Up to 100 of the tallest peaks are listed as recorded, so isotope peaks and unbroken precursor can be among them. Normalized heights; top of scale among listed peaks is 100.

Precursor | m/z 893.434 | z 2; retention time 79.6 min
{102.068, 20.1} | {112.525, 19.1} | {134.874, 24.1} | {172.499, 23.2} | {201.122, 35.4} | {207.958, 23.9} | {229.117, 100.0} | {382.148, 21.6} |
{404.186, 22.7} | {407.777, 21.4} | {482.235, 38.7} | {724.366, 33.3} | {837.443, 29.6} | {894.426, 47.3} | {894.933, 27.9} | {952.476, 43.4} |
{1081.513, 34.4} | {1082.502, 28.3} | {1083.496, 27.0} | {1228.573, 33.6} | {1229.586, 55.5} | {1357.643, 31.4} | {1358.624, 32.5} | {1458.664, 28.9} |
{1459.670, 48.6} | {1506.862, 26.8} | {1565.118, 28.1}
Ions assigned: 229.117 b2, 1459.670 y11+i, 952.476 y7, 482.235 y4, 201.122 a2, 1081.513 y8, 1228.573 y9, 724.366 y5, 1357.643 y10, 837.443 y6, 1458.664 y11
Suggested sequence: VEVTEFEDIK(+114.04)SGYR (99%)
Bonds covered: 9 of 13; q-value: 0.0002; Precursor neutral mass: 1784.853 Da; Order not fixed by the main ion series: V1-E2, S11-R14

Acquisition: The sample was obtained from Homo sapiens. Conditions of this sample: strain: HCT116; material: cells; health: colon carcinoma; treatment: untreated; dose: 0 M; time: 0 min; extract: di-Gly peptide enrichment of TUBE-captured ubiquitylated proteins. Proteolysis was carried out with trypsin. Spectra from Q Exactive.